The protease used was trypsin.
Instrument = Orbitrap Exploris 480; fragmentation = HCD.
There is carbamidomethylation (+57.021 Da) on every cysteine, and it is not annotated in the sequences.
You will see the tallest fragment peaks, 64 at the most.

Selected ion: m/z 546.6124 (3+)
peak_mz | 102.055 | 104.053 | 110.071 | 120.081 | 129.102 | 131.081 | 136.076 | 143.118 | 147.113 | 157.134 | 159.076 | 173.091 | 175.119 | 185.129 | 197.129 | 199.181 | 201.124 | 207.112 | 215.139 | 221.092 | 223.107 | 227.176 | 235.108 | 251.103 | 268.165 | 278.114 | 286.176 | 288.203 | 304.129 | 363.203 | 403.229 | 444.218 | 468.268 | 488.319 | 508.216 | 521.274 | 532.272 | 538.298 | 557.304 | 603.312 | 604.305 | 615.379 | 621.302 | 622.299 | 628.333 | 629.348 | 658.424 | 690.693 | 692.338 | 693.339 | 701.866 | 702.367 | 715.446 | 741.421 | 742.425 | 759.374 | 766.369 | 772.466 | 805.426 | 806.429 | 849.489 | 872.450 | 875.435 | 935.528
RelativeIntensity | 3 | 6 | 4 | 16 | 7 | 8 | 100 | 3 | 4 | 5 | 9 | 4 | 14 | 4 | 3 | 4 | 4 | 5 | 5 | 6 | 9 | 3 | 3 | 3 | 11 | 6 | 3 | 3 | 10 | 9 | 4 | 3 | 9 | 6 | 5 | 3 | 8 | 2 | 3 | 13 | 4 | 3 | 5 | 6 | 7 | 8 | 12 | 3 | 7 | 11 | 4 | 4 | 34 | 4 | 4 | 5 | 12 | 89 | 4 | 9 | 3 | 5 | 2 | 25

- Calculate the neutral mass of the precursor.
  A neutral mass of 1636.815 Da follows from (m/z − 1.00728) × 3.

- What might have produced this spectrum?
  AIEKADMLYAEIDR (confidence 99%)

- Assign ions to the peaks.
  102.055 = imm. E; 104.053 = imm. M; 136.076 = imm. Y; 157.134 = a2; 175.119 = y1; 185.129 = b2; 286.176 = a3; 403.229 = y3; 532.272 = y4; 603.312 = y5; 628.333 = b6; 759.374 = b7; 766.369 = y6; 872.450 = b8
Further peaks fit a co-eluting peptide: ASYGGIGSIIR (2+, m/z 547.30): 159.076 = b2; 288.203 = y2; 488.319 = y4; 658.424 = y6; 715.446 = y7; 772.466 = y8; 935.528 = y9